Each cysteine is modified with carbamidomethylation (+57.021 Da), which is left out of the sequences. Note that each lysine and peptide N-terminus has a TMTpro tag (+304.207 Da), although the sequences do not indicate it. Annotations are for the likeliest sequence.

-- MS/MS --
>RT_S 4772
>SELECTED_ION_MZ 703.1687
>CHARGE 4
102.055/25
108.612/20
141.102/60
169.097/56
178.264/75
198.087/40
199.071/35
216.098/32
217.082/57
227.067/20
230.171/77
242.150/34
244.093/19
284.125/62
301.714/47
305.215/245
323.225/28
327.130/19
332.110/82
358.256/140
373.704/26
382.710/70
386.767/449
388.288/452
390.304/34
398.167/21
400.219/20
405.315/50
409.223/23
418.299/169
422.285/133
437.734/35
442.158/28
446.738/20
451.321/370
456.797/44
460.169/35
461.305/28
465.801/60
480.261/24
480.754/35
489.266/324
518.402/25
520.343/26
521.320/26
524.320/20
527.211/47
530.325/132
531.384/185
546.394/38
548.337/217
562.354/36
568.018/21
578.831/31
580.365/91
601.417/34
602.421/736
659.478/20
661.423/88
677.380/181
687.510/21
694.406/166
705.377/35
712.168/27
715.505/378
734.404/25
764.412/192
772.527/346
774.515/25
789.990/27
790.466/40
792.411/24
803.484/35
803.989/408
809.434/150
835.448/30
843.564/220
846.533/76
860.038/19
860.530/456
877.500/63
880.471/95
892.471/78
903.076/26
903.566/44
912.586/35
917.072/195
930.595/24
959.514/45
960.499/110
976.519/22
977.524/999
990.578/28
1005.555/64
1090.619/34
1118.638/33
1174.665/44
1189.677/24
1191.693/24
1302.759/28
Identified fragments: 451.321 [y_1 +K], 580.365 [y_2 +E], 694.406 [y_3 +N], 809.434 [y_4 +D], 880.471 [y_5 +A], 977.524 [y_6 +P], 489.266 [y_6++], 418.299 [b_1 +I], 531.384 [b_2 +L], 602.421 [b_3 +A], 715.505 [b_4 +I], 772.527 [b_5 +G], 843.564 [b_6 +A], 930.595 [b_7 +S], 1174.665 [b_9 +ED], 803.989 [b_10++ +K], 860.530 [b_11++ +L], 917.072 [b_12++ +I], 562.354 [y_2-H2O], 677.380 [y_3-NH3], 792.411 [y_4-NH3], 959.514 [y_6-H2O], 960.499 [y_6-NH3], 480.261 [y_6-H2O++], 480.754 [y_6-NH3++], 912.586 [b_7-H2O], 390.304 [a_1], 687.510 [a_4], 141.102 [int(PA-CO)], 169.097 [int(PA)], 198.087 [int(GAS-H2O)], 199.071 [int(SE-H2O)], 216.098 [int(GAS)], 217.082 [int(SE)], 242.150 [int(AIG)], 244.093 [int(NE)], 284.125 [int(PAD)], 332.110 [int(SED)], 398.167 [int(PADN)], 518.402 [int(KL-CO)], 520.343 [int(DK-CO)], 527.211 [int(PADNE)], 546.394 [int(KL)], 548.337 [int(DK)], 659.478 [int(KLI)], 661.423 [int(DKL)], 764.412 [int(SEDK)], 790.466 [int(EDKL)], 102.055 [immonium E], 305.215 [tag ion]
Putative peptide: ILAIGASEDKLIPADNEK
Confidence: 0.99
Theoretical neutral mass: 2808.6418 Da
Precursor error: +1.4 ppm
Matched intensity: 72%
Backbone bonds with an ion: 16 of 17
Protein: Dihydrolipoyllysine-residue acetyltransferase component of pyruvate dehydrogenase complex, mitochondrial (Dlat, Q8BMF4)
Residues: 582-599
Measured neutral mass: 2808.646 Da

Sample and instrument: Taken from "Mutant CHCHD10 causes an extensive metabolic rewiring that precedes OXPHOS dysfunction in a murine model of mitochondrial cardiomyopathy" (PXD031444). Source organism: Mus musculus. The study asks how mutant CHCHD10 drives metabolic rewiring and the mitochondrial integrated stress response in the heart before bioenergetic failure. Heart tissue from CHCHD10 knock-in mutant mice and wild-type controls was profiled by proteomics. The sample: material: heart. The proteins were cleaved with trypsin. Spectra were recorded on Orbitrap Fusion Lumos using HCD fragmentation.